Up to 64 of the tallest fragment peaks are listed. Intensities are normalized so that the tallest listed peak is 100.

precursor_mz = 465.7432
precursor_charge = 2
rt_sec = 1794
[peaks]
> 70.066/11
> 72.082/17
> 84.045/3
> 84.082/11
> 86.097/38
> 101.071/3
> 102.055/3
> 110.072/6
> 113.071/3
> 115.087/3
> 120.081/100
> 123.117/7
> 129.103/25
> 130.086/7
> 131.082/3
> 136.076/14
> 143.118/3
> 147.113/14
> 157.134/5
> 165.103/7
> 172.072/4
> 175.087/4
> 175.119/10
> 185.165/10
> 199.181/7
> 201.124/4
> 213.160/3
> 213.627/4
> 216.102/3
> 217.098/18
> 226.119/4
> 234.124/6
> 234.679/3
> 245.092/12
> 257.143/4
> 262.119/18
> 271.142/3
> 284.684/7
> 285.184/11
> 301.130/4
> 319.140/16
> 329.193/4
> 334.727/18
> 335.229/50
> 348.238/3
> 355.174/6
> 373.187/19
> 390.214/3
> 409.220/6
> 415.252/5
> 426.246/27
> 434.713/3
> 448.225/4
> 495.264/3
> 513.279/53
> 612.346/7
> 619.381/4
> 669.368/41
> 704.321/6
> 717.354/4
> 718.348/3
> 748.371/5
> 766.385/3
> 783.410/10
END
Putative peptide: FNGVSPGPR
Probability correct: 99%
Molecular formula: C41H63N13O12
Calculated mass: 929.4719 Da
Backbone bonds with an ion: 7 of 8
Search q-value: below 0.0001
Taxon: Ectocarpus siliculosus
Observed mass: 929.472 Da
Order not shown by the fragments: G7-P8
Fragment ions:
m/z 70.066: Imm-P
m/z 72.082: Imm-V
m/z 120.081: Imm-F
m/z 172.072: internal NG
m/z 175.119: y1
m/z 213.627: y4 2+
m/z 234.124: a2
m/z 245.092: b2-NH3
m/z 257.143: y5 2+
m/z 262.119: b2
m/z 271.142: internal NGV
m/z 301.130: b3-H2O
m/z 319.140: b3
m/z 329.193: y3
m/z 409.220: y4-NH3
m/z 426.246: y4
m/z 495.264: y5-H2O
m/z 513.279: y5
m/z 612.346: y6
m/z 669.368: y7
m/z 766.385: y8-NH3
m/z 783.410: y8

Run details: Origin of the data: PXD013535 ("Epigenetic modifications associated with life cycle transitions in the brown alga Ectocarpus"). The sample was taken from Ectocarpus siliculosus. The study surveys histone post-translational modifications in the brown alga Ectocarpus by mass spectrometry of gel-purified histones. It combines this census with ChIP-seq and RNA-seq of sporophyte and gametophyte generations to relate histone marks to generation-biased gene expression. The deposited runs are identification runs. Experimental condition: strain: Ec32; material: histones from isolated nuclei; extract: acid-extracted histones, SDS-PAGE gel band, protease digest. Protease for the digest: trypsin. How were the spectra acquired? On Q Exactive HF-X, using HCD.